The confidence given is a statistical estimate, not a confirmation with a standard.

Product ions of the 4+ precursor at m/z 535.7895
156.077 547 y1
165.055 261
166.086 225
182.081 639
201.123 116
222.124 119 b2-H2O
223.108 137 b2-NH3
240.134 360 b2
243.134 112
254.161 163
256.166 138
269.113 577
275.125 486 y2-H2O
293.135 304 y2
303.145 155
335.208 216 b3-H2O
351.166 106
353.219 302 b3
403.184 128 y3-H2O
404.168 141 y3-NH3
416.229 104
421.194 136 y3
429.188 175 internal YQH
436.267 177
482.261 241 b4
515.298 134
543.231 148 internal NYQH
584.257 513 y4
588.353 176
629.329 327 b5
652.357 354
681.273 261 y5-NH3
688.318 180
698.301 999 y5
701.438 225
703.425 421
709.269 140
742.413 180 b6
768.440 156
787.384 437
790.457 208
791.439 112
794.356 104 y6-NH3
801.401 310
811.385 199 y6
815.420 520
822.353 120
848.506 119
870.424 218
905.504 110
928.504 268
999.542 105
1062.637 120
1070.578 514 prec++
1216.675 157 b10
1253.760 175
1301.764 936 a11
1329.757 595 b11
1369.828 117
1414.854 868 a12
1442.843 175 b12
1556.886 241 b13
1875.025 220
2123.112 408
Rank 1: (pyro)-QKLEFLKKSMLLNYQHH
Probability: 99%
PTMs: cyclisation to pyroglutamate on the N-terminus | Calculated mass: 2139.1299 Da | Precursor mass error: -0.5 ppm | Backbone bonds with an ion: 12 of 16 | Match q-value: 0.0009
Another precursor seems to contribute: AAIYHVLHF (2+, m/z 535.79): 166.086 = y1, 256.166 = b3, 303.145 = y2, 416.229 = y3, 515.298 = y4, 652.357 = y5, 768.440 = b7, 815.420 = y6, 905.504 = b8, 928.504 = y7, 999.542 = y8

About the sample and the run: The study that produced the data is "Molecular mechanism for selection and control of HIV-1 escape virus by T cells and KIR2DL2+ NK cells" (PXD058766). Species listed for the study: Homo sapiens and Human immunodeficiency virus 1. Recorded for this sample: strain: CD4.221-C*12:02; material: B lymphoblastoid cells; treatment: HIV-1 NL4-3 PolV472A infection; genotype: virus Pol V472A mutant; time: 3 days post infection; extract: HLA class I peptides (W6/32 immunoprecipitation); fraction: even fraction pool. These peptides were analyzed without prior protease digestion. Data were collected on Q Exactive HF.